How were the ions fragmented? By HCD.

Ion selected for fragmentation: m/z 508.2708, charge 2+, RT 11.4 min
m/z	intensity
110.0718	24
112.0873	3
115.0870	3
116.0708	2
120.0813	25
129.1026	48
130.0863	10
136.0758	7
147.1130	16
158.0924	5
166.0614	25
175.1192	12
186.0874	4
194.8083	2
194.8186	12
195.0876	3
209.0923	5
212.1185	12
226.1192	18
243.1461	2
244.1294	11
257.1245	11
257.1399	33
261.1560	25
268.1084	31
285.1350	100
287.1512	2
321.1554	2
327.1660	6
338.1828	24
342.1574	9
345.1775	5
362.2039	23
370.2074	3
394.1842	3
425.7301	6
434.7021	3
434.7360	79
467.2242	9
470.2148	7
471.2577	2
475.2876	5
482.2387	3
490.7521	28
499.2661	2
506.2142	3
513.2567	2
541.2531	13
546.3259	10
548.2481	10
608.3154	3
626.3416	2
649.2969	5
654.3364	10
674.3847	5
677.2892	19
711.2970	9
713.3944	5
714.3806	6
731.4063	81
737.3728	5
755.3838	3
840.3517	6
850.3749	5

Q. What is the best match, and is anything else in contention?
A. FHGQALTNK
Assignment confidence: high, 99%

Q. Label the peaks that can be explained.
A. immonium H at 110.0718, immonium F at 120.0813, y1-H2O at 129.1026, y1-NH3 at 130.0863, y1 at 147.1130, internal GQ-CO at 158.0924, internal GQ at 186.0874, internal HG at 195.0876, y2-H2O at 243.1461, y2-NH3 at 244.1294, internal GQA at 257.1245, a2 at 257.1399, y2 at 261.1560, b2 at 285.1350, b3 at 342.1574, y3-NH3 at 345.1775, y3 at 362.2039, internal GQAL at 370.2074, internal HGQA at 394.1842, y8-H2O++ at 425.7301, y8++ at 434.7360, b4 at 470.2148, y4 at 475.2876, p-H2O++ at 499.2661, a5 at 513.2567, b5 at 541.2531, y5 at 546.3259, a6 at 626.3416, b6 at 654.3364, y6 at 674.3847, y7-H2O at 713.3944, y7-NH3 at 714.3806, y7 at 731.4063, b7-H2O at 737.3728, b7 at 755.3838

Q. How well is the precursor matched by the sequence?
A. The calculated m/z is 508.2696, so the error is +2.3 ppm.

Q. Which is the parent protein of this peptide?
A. Ceruloplasmin (CP, P00450), residues 299 to 307.

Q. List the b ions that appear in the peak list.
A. b2, b3, b4, b5, b6 and b7.